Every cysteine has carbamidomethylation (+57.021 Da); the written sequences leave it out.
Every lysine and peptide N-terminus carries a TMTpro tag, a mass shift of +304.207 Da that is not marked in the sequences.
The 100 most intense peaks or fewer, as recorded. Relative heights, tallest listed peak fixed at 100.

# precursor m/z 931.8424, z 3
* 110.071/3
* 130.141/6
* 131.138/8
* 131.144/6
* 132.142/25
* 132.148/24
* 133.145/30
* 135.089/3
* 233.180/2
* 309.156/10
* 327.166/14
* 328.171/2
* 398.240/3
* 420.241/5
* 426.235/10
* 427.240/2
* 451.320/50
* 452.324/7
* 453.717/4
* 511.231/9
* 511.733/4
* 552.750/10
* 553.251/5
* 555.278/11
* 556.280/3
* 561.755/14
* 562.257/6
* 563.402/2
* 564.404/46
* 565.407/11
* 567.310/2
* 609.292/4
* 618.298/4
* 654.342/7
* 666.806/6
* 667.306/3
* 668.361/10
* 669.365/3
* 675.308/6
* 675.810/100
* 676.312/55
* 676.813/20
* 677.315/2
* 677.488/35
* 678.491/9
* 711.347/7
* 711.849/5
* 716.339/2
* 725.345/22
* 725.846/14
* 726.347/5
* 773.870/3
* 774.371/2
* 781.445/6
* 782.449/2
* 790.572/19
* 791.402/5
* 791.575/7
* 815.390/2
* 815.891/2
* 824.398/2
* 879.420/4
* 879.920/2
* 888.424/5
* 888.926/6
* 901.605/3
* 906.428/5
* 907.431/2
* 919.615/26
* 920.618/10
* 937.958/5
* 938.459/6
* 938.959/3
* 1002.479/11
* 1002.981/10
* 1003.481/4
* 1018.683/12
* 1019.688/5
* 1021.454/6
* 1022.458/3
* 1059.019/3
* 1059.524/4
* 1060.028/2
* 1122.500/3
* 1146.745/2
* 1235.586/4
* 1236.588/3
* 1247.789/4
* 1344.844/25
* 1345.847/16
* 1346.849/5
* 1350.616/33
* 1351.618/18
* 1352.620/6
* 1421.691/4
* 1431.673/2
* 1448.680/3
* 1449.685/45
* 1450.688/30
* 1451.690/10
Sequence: DFSHDDTLDVPTQVELLIK - 0.99
Precursor mass error: -1.4 ppm | Explained intensity: 96% | Measured neutral mass: 2792.505 Da | Order not shown by the fragments: none
Labelled peaks: 675.810 -> b9++, 676.312 -> b9++ iso1, 451.320 -> y1, 564.404 -> y2, 1449.685 -> b10, 677.488 -> y3, 1350.616 -> b9, 1450.688 -> b10 iso1, 133.145 -> reporter ion, 919.615 -> y5, 132.142 -> reporter ion, 1344.844 -> y9, 132.148 -> reporter ion, 725.345 -> b10++, 676.813 -> b9++ iso2, 790.572 -> y4, 1351.618 -> b9 iso1, 1345.847 -> y9 iso1, 327.166 -> int PTQ, 561.755 -> b7++, 725.846 -> b10++ iso1, 1018.683 -> y6, 555.278 -> int PTQVE, 1002.479 -> b15++, 565.407 -> y2 iso1, 426.235 -> int VPTQ, 920.618 -> y5 iso1, 552.750 -> b7-H2O++, 1451.690 -> b10 iso2, 1002.981 -> b15++ iso1, 309.156 -> int PTQ-H2O, 668.361 -> int PTQVEL, 511.231 -> b6++, 678.491 -> y3 iso1, 131.138 -> reporter ion, 654.342 -> b3, 452.324 -> y1 iso1, 791.575 -> y4 iso1, 562.257 -> b7++ iso1, 131.144 -> reporter ion, 666.806 -> b9-H2O++, 1352.620 -> b9 iso2, 888.926 -> b13++ iso1, 130.141 -> reporter ion, 1021.454 -> b6, 938.459 -> b14++ iso1, 937.958 -> b14++, 1346.849 -> y9 iso2, 888.424 -> b13++, 553.251 -> b7-H2O++ iso1, 906.428 -> b5, 420.241 -> b1, 726.347 -> b10++ iso2, 791.402 -> b4, 1019.688 -> y6 iso1, 1235.586 -> b8, 1003.481 -> b15++ iso2, 609.292 -> b8-H2O++, 511.733 -> b6++ iso1, 879.420 -> b13-H2O++, 453.717 -> b5++, 1421.691 -> a10, 1247.789 -> y8, 1059.524 -> b16++ iso1, 618.298 -> b8++, 1236.588 -> b8 iso1, 1059.019 -> b16++, 110.071 -> immonium H, 1022.458 -> b6 iso1, 773.870 -> b11++, 667.306 -> b9-H2O++ iso1, 556.280 -> int PTQVE iso1, 901.605 -> y5-H2O, 669.365 -> int PTQVEL iso1, 938.959 -> b14++ iso2, 1122.500 -> b7, 879.920 -> b13-H2O++ iso1, 824.398 -> b12++, 1146.745 -> y7, 1060.028 -> b16++ iso2, 907.431 -> b5 iso1, 677.315 -> b9++ iso3, 716.339 -> b10-H2O++, 815.390 -> b12-H2O++, 328.171 -> int PTQ iso1, 1431.673 -> b10-H2O, 815.891 -> b12-H2O++ iso1, 567.310 -> b2, 427.240 -> int VPTQ iso1, 774.371 -> b11++ iso1

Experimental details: Sample organism: Mus musculus. The sample: extract: streptavidin-enriched biotinylated proteins. Digestion enzyme: trypsin. Fragmentation mode: HCD.